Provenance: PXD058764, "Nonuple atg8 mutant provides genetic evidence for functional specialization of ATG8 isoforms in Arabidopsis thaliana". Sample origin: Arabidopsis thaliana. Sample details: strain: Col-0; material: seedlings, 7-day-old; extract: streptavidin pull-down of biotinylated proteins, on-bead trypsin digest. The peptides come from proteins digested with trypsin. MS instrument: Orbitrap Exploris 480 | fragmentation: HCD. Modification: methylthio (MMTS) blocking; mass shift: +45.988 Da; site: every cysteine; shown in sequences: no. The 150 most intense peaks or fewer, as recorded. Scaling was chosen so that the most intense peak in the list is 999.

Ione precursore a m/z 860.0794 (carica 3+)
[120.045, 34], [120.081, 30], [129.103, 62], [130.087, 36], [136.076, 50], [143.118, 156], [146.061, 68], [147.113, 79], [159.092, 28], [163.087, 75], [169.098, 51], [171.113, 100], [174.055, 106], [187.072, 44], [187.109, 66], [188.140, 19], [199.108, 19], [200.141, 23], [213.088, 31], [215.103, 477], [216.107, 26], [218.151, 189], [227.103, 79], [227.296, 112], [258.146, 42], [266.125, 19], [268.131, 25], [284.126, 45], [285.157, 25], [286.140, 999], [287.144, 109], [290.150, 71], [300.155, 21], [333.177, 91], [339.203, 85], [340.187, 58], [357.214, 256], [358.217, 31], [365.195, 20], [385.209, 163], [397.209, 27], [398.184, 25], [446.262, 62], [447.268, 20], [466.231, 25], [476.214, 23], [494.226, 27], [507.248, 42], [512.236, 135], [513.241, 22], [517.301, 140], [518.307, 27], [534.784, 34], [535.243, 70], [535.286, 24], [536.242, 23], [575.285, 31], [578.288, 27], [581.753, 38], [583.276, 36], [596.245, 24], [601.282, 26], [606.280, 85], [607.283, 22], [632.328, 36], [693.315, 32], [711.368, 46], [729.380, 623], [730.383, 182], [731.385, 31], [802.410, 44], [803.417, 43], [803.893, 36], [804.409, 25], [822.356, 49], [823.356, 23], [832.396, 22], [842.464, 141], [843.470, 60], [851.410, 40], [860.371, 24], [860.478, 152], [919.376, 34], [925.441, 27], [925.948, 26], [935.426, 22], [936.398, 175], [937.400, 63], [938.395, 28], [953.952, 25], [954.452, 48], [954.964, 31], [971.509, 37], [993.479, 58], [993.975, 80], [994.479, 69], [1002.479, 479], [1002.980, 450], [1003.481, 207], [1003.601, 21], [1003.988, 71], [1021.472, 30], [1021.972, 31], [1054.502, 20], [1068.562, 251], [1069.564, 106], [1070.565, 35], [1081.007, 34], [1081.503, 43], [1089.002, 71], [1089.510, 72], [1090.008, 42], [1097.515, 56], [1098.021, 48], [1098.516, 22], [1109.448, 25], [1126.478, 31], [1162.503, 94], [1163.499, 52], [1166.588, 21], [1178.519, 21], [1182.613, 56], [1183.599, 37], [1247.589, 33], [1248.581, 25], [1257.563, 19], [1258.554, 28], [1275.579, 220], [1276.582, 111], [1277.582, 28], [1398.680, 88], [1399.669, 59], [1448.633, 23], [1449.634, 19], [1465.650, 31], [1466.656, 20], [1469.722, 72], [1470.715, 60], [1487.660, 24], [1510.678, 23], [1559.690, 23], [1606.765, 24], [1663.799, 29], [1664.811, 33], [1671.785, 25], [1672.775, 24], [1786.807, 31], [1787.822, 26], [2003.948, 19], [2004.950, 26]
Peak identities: 147.11 is y1 +K, 218.15 is y2 +A, 333.18 is y3 +D, 446.26 is y4 +L, 517.30 is y5 +A, 632.33 is y6 +D, 729.38 is y7 +P, 365.20 is y7^2+, 842.46 is y8 +L, 971.51 is y9 +E, 1068.56 is y10 +P, 534.78 is y10^2+, 1182.61 is y11 +N, 1398.68 is y13 +SE, 1469.72 is y14 +A, 1606.77 is y15 +H, 803.89 is y15^2+, 1663.80 is y16 +G, 832.40 is y16^2+, 953.95 is y18^2+ +GW, 2003.95 is y19 +P, 1002.48 is y19^2+, 1097.52 is y20^2+ +W[+3.9949], 215.10 is b2 +VD, 286.14 is b3 +A, 385.21 is b4 +V, 575.29 is b5 +W[+3.9949], 1510.68 is b14, 925.44 is b17^2+ +PEL, 129.10 is y1-H2O, 130.09 is y1-NH3, 200.14 is y2-H2O, 711.37 is y7-H2O, 993.48 is y19-H2O^2+, 993.98 is y19-NH3^2+, 1089.00 is y20-NH3^2+, 268.13 is b3-H2O, 954.45 is b9-H2O, 187.11 is a2, 258.15 is a3, 357.21 is a4, 143.12 is int AV-CO, 171.11 is int AV, 187.07 is int DA, 199.11 is int PE-CO, 213.09 is int PD, 227.10 is int PE, 266.13 is int GHA, 284.13 is int PDA, 290.15 is int VW[+3.9949], 300.16 is int DAL, 340.19 is int PEL, 397.21 is int LPDA, 398.18 is int PGWG, 476.21 is int DAVW[+3.9949], 512.24 is int PDALD, 535.24 is int PGWGH, 583.28 is int PDALDA, 606.28 is int PGWGHA, 159.09 is W immonium, 216.11 is b2 M+1, 287.14 is b3 M+1, 358.22 is a4 M+1, 447.27 is y4 M+1, 513.24 is int PDALD M+1, 518.31 is y5 M+1, 535.29 is y10^2+ M+1, 536.24 is int PGWGH M+1, 607.28 is int PGWGHA M+1, 730.38 is y7 M+1, 731.39 is y7 M+2, 843.47 is y8 M+1, 925.95 is b17^2+ M+1, 994.48 is y19-NH3^2+ M+1, 1002.98 is y19^2+ M+1, 1003.48 is y19^2+ M+2, 1003.99 is y19^2+ M+3, 1069.56 is y10 M+1, 1070.57 is y10 M+2, 1089.51 is y20-NH3^2+ M+1, 1090.01 is y20-NH3^2+ M+2, 1098.02 is y20^2+ M+1, 1098.52 is y20^2+ M+2, 1470.72 is y14 M+1, 1664.81 is y16 M+1, 2004.95 is y19 M+1
What it could be:
1) VDAVW[+3.9949]PGWGHASENPELPDALDAK [90%]
Modified residues: oxidation to kynurenine on W5; Molecular formula: C115H168N30O38; Monoisotopic mass: 2577.2136 Da; Matched intensity: 74%; Bond coverage: 20 of 23; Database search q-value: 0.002; Precursor neutral mass: 2577.216 Da; Order taken from the database: V1-D2, G7-W8, S12-E13